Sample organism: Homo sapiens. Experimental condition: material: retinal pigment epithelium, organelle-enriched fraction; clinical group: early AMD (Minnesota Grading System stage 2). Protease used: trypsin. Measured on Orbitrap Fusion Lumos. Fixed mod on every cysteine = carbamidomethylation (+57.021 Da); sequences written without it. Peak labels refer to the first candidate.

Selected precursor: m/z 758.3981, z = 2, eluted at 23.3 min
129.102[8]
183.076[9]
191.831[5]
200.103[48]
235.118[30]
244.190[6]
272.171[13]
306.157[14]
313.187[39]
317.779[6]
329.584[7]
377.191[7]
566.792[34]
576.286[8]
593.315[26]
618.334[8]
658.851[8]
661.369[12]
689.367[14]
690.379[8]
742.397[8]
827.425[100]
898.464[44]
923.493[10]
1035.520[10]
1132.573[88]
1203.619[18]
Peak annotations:
272.171 → y2
593.315 → y5
827.425 → y7
898.464 → y8
1035.520 → y9
1132.573 → y10
566.792 → y10^2
1203.619 → y11
658.851 → y12^2
200.103 → b2
313.187 → b3
618.334 → b6
689.367 → b7
576.286 → y5-17
183.076 → b2-17
235.118 → internal PH
306.157 → internal APH
377.191 → internal APHA
Matches:
1. AQLAPHAPHPSHPR | 99%
Mods: none
Theoretical neutral mass: 1514.7855 Da
Explained intensity: 88%
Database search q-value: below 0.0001
Taxon: Homo sapiens